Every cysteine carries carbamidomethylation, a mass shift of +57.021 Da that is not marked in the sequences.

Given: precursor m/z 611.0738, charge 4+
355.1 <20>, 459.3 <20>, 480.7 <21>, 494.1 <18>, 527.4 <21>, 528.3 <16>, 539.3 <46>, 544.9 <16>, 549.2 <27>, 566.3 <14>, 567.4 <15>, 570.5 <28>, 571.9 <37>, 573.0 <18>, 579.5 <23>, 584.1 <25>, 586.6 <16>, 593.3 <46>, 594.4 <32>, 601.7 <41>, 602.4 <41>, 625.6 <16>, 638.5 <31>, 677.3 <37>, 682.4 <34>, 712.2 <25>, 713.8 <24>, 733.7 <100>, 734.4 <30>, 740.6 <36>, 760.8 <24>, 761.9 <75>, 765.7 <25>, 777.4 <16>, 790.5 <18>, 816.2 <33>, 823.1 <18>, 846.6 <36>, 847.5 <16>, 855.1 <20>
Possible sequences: {"KLNKPSIDIDNDILEPM(+15.99)WGVK": "90%"}
PTMs: oxidation on M17
Chemical formula: C109H177N27O34S
Cleavages seen: 4 of 20
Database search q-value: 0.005
Stretches of unproven order: K1-N11, P16-K21
Ion assignments: y9^2+ = 544.9 | b15^3+ = 570.5 | y10^2+ = 602.4 | b12^2+ = 677.3 | b13^2+ or y19^3+ = 734.4 | b14^2+ = 790.5 | b15^2+ = 855.1

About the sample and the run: The sample material stems from Magallana gigas. Recorded for this sample: material: gill mitochondria; extract: phosphoprotein-enriched mitochondrial proteins. Digestion protease: trypsin. Fragment masses are of low resolution, good to about 0.5 m/z.